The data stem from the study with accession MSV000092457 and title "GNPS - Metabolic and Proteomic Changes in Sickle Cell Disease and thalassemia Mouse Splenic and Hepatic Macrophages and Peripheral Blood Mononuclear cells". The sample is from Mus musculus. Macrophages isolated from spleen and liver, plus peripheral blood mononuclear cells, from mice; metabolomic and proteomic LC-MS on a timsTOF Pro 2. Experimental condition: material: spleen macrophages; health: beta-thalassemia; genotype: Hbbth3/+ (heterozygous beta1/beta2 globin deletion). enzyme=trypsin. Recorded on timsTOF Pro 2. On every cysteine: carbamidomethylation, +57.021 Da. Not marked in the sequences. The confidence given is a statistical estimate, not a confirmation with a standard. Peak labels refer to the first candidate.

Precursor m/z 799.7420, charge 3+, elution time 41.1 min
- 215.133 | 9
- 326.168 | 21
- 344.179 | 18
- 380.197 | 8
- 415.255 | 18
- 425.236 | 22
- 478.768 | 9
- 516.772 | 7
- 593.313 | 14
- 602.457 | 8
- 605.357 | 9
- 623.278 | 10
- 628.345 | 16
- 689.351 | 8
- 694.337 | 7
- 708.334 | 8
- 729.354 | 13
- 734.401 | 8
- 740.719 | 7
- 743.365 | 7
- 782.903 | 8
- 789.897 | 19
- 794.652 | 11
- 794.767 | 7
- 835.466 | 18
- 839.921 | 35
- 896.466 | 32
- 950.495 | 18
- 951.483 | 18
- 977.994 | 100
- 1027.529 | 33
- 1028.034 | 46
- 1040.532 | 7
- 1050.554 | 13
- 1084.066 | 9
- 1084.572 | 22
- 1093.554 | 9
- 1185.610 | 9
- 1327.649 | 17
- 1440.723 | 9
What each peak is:
mz,ion
605.36,y5+
734.40,y6+ +E
835.47,y7+ +T
950.50,y8+ +D
1327.65,y11+ +DYV
1440.72,y12+ +L
839.92,y14++ +TH
896.47,y15++ +L
977.99,y16++ +Y
1027.53,y17++ +V
1084.07,y18++ +L
344.18,b3+ +ETL
1185.61,b10+
593.31,b10++
516.77,y9-NH3++
326.17,b3-H2O+
425.24,b4-H2O+
1028.03,y17++ isotope
1084.57,y18++ isotope
Putative IDs:
1. ETLVYLTHLDYVDTEIIMTK, almost certain, 99%
Monoisotopic mass: 2396.2185 Da | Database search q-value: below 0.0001 | Protein's organism: Mus musculus | Observed mass: 2396.204 Da | Order not shown by the fragments: E1-T2, T7-H8, Y11-V12, I16-K20